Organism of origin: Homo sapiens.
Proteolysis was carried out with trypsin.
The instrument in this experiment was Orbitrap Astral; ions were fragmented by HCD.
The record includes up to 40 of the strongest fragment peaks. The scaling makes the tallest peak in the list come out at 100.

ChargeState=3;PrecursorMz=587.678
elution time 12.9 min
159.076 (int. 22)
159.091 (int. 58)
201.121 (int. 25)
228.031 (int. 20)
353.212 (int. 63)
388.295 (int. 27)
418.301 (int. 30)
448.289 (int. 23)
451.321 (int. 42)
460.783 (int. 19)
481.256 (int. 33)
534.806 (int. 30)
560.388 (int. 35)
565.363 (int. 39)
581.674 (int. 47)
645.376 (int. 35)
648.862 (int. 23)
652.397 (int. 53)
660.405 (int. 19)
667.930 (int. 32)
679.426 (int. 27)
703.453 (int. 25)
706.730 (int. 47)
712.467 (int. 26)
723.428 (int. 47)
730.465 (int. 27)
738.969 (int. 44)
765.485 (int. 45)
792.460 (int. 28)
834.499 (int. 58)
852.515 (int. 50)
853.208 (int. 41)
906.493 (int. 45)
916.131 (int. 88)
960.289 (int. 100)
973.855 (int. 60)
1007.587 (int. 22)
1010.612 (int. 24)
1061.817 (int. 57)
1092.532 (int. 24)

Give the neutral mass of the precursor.
Neutral mass: 1760.012 Da; formula: (m/z − 1.00728) × 3.

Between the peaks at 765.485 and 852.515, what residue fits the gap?
The interval measures 87.030 and matches serine (S), residue mass 87.032.

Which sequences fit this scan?
(tmtpro)-LSFLSWGTNK(tmtpro) (0.99)

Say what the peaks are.
159.091 Imm-W
353.212 y4-H2O²⁺
418.301 b1
451.321 y1
565.363 y2
581.674 prec-H2O³⁺
652.397 b3
723.428 y4
765.485 b4
834.499 b5-H2O
852.515 b5

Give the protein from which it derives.
Putative rhophilin-2-like protein RHPN2P1 (RHPN2P1, A8MT19), residues 535 to 544; it is shared, with other genes numbering 1.

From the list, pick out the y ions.
y1, y2 and y4.

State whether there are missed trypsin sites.
Missed sites: 0.